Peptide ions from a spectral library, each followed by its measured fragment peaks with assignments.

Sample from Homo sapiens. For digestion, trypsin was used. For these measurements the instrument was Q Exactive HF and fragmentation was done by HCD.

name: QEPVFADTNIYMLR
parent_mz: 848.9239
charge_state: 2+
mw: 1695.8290
mz_array: [1439.732, 1356.652, 1355.637, 1342.676, 1326.635, 1285.604, 1284.601, 1243.613, 1225.588, 1155.564, 1099.483, 1098.496, 1096.544, 1078.521, 1076.487, 1025.509, 977.474, 941.466, 940.464, 937.428, 910.481, 863.469, 862.444, 839.913, 828.381, 827.376, 819.357, 763.373, 756.351, 751.355, 720.373, 597.253, 582.309, 571.326, 569.261, 437.202, 436.220, 409.207, 344.197, 341.219, 338.135, 303.976, 288.203, 286.139, 271.103, 258.109, 241.079, 240.098, 230.114, 228.134, 213.086, 212.103, 202.082, 200.139, 197.129, 195.076, 175.119, 171.113, 169.134, 159.092, 147.112, 136.076, 129.102, 120.081]
intensity_array: [81, 27, 14, 14, 25, 21, 18, 100, 19, 13, 19, 48, 57, 34, 12, 44, 17, 18, 12, 19, 41, 14, 11, 39, 19, 13, 16, 14, 11, 17, 18, 13, 18, 52, 27, 30, 12, 22, 20, 20, 25, 15, 15, 17, 16, 51, 15, 51, 40, 59, 13, 37, 16, 12, 46, 13, 39, 12, 78, 29, 19, 22, 25, 30]
ion: ["y12", null, null, "y11", null, null, null, "y10", null, null, null, null, "y9", null, null, "y8", null, null, null, null, "y7", null, null, "parent-H2O++", null, null, null, null, null, null, "y12++", null, "y4", null, null, "b4-NH3", "b4-H2O", null, "int PVF", null, "b3-NH3", null, "y2", null, null, "b2", "b2-NH3", "b2-H2O", "a2", "int NI", null, null, null, "int NI-CO", "int PV", null, "y1", null, "int PV-CO", null, null, "Imm-Y", null, "Imm-F"]
Match confidence: 0.99